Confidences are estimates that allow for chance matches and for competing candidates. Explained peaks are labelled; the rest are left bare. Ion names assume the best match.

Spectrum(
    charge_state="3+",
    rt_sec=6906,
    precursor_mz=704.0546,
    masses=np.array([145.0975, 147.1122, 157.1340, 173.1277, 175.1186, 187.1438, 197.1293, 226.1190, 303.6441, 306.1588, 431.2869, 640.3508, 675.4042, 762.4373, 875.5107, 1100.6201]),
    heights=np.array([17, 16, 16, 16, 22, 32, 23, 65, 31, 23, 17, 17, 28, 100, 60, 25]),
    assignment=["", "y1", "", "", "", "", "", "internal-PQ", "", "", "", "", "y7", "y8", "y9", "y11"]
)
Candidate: VGLFTDTYLPQISGVATSIK
Conf.: good
Formula: C97H156N22O30
Precursor error: +2.9 ppm
Matched intensity: 58%
Backbone bonds with an ion: 5 of 19
Organism: Streptococcus mutans

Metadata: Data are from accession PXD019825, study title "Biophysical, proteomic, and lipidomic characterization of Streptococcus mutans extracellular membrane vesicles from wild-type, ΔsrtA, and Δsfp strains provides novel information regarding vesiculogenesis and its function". This one is from Streptococcus mutans serotype C. The sample: material: cytoplasmic membrane; medium: Terleckyj defined medium; genotype: sfp deletion. enzyme=trypsin. Spectrometer: Q Exactive HF.